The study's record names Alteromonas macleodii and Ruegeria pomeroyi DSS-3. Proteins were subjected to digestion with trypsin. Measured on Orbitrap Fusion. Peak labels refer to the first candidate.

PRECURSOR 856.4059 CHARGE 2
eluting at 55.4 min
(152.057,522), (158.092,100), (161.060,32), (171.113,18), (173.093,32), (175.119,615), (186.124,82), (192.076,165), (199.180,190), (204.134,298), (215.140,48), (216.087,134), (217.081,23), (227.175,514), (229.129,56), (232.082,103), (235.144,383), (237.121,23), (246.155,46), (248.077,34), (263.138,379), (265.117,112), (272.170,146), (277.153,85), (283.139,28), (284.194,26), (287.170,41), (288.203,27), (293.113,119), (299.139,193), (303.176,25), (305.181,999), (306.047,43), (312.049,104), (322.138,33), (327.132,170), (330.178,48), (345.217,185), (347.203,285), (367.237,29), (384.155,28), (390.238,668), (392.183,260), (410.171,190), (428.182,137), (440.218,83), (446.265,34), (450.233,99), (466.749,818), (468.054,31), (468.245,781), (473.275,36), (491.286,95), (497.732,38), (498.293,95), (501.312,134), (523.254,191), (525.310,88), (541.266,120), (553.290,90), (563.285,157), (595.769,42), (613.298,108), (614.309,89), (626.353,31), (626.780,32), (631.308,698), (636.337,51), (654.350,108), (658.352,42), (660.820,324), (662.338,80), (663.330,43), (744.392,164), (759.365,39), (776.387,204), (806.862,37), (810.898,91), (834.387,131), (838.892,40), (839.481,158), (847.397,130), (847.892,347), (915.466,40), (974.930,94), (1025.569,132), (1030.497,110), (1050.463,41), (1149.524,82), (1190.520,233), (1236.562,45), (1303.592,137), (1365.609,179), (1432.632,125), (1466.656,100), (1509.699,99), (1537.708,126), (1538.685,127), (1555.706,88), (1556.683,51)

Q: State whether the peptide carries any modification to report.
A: Yes, this peptide has carbamidomethylation on C5.

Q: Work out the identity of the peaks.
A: 175.12 [y1 +R], 246.16 [y2 +A], 347.20 [y3 +T], 563.29 [y5 +SE], 662.34 [y6 +V], 776.39 [y7 +N], 466.75 [y8^2 +R], 660.82 [y11^2 +LC[+57.0215]D], 806.86 [y13^2 +YE], 263.14 [b2 +VY], 392.18 [b3 +E], 1050.46 [b8], 1149.52 [b9 +V], 1236.56 [b10 +S], 1365.61 [b11 +E], 1466.66 [b12 +T], 1537.71 [b13 +A], 158.09 [y1-NH3], 229.13 [y2-NH3], 330.18 [y3-NH3], 759.37 [y7-NH3], 915.47 [y8-NH3], 1030.50 [y9-NH3], 1190.52 [y10-NH3], 595.77 [y10-NH3^2], 1303.59 [y11-NH3], 1432.63 [y12-NH3], 235.14 [a2], 1509.70 [a13], 847.40 [p-H2O^2], 847.89 [p-NH3^2]

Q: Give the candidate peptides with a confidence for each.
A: VYELC[+57.0215]DRNVSETAR (confident, 99%)